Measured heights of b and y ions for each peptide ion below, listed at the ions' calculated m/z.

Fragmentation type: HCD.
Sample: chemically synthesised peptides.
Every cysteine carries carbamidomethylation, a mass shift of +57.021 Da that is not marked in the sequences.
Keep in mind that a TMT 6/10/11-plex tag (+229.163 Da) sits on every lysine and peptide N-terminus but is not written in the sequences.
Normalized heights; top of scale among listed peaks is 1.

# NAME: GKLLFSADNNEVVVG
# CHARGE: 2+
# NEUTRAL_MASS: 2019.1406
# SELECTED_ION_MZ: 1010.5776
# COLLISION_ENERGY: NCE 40
mass/charge,INTENSITY,ion
175.108,0.050,y2
287.192,0.020,b1
588.381,0.140,b7(2+)
644.450,0.160,b2
645.895,1.000,b8(2+)
702.916,0.610,b9(2+)
757.534,0.160,b3
759.938,0.610,b10(2+)
824.459,0.290,b11(2+)
870.618,0.150,b4
873.993,0.020,b12(2+)
1017.686,0.090,b5
1104.718,0.050,b6
1175.755,0.020,b7
1290.782,0.060,b8
1404.825,0.020,b9
1518.868,0.010,b10
//

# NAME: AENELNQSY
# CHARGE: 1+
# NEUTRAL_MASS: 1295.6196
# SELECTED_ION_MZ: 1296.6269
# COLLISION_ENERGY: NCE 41
mass/charge,INTENSITY,ion
182.081,0.030,y1
301.207,0.570,b1
430.250,0.820,b2
544.293,1.000,b3
673.335,0.980,b4
786.419,0.160,b5
900.462,0.140,b6
1028.521,0.010,b7
//

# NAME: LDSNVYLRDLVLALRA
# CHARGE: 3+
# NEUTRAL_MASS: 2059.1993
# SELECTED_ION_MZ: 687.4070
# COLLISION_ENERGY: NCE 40
mass/charge,INTENSITY,ion
246.156,0.070,y2
343.254,0.130,b1
359.240,0.110,y3
430.277,0.140,y4
458.281,0.440,b2
543.361,0.270,y5
545.313,0.130,b3
595.840,0.070,b8(2+)
642.430,0.210,y6
653.354,0.480,b9(2+)
659.356,0.850,b4
709.896,0.340,b10(2+)
755.514,0.340,y7
758.425,0.660,b5
759.430,1.000,b11(2+)
801.970,0.690,y14(2+)
815.972,0.570,b12(2+)
851.490,0.490,b13(2+)
859.483,0.190,y15(2+)
870.541,0.310,y8
908.033,0.170,b14(2+)
921.488,0.250,b6
1034.572,0.060,b7
//

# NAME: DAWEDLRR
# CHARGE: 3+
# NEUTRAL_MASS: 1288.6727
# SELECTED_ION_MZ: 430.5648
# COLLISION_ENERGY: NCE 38
mass/charge,INTENSITY,ion
166.114,0.020,y2(2+)
175.119,0.310,y1
222.656,1.000,y3(2+)
280.169,0.080,y4(2+)
331.220,0.010,y2
344.690,0.010,y5(2+)
345.197,0.200,b1
416.234,0.260,b2
437.730,0.020,y6(2+)
444.304,0.020,y3
473.249,0.150,y7(2+)
558.288,0.010,b7(2+)
602.314,0.110,b3
731.356,0.050,b4
846.383,0.140,b5
//

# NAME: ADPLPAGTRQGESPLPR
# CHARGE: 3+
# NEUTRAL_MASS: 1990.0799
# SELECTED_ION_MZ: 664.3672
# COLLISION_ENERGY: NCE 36
mass/charge,INTENSITY,ion
175.119,0.070,y1
272.172,0.050,y2
301.207,0.050,b1
416.234,0.530,b2
482.309,0.030,y4
513.287,0.050,b3
554.819,0.040,b9(2+)
569.341,0.120,y5
626.371,0.170,b4
683.365,0.070,y13(2+)
698.383,0.020,y6
711.881,0.090,b12(2+)
739.907,0.010,y14(2+)
755.405,0.160,y7
788.434,1.000,y15(2+)
794.461,0.020,b6
803.923,0.020,b14(2+)
845.947,0.030,y16(2+)
851.482,0.020,b7
860.465,0.130,b15(2+)
883.463,0.060,y8
908.991,0.030,b16(2+)
//